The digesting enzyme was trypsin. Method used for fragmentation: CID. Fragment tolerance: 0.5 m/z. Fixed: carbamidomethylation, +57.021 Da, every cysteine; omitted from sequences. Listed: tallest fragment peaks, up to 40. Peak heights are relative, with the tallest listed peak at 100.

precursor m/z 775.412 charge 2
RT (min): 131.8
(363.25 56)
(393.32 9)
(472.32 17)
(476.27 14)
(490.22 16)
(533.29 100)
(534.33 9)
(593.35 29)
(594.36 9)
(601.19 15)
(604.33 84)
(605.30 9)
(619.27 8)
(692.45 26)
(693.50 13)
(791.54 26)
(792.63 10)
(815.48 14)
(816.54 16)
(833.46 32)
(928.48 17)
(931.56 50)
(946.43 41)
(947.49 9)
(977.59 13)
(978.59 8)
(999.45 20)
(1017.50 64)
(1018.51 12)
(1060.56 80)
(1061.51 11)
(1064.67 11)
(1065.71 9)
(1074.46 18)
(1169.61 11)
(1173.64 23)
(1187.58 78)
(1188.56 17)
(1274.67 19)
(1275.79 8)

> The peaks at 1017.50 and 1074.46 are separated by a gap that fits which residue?
It works out to 56.96, which fits glycine (G) (residue mass 57.02).

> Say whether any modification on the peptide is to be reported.
Negative.

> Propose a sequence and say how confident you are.
GAFTLEDVIAGISEK (0.99)

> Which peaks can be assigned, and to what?
533.29 y5, 604.33 y6, 1060.56 y10, 1187.58 b12, 1017.50 b10, 363.25 y3, 931.56 y9, 946.43 b9, 833.46 b8, 1173.64 y11, 999.45 b10-H2O, 1274.67 y12 or b13, 1074.46 b11, 1188.56 b12 iso1, 472.32 b5-H2O, 928.48 b9-H2O, 816.54 y8, 490.22 b5, 815.48 b8-H2O, 476.27 y4, 1018.51 b10 iso1, 1169.61 b12-H2O, 1061.51 y10 iso1, 947.49 b9 iso1, 534.33 y5 iso1, 605.30 y6 iso1, 619.27 b6